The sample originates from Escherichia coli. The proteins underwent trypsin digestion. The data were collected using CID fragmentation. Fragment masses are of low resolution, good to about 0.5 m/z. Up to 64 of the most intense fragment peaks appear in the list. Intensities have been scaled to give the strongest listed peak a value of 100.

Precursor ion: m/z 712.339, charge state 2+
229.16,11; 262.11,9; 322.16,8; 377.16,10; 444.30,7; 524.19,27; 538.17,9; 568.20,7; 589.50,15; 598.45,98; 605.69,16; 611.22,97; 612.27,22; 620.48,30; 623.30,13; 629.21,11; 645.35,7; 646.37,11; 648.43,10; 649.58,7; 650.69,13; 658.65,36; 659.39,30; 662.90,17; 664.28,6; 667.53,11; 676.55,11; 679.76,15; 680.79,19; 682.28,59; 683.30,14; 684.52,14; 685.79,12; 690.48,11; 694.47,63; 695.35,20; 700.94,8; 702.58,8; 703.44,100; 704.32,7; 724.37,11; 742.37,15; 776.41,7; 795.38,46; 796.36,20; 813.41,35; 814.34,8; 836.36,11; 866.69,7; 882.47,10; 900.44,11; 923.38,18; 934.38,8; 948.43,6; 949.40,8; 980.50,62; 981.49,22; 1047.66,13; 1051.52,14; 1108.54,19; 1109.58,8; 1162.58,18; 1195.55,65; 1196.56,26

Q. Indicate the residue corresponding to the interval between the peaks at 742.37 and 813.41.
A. The peaks are 71.04 apart, matching alanine (A) with residue mass 71.04.

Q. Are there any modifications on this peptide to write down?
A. No, none.

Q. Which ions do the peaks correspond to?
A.
229.16,b_2
262.11,y_2
377.16,y_3
444.30,b_5
524.19,y_4
598.45,y_12(2+)
611.22,y_5
629.21,b_7
662.90,y_13(2+)
664.28,y_6-18
682.28,y_6
683.30,y_6+i
703.44,precursor-18(2+)
724.37,b_8-18
742.37,b_8
795.38,y_7
813.41,b_9
814.34,b_9+i
882.47,b_10-18
900.44,b_10
923.38,y_8
980.50,y_9
981.49,y_9+i
1051.52,y_10
1108.54,y_11
1109.58,y_11+i
1162.58,b_12
1195.55,y_12
1196.56,y_12+i

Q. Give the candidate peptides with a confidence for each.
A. VESGAGQLASFDDK [99%]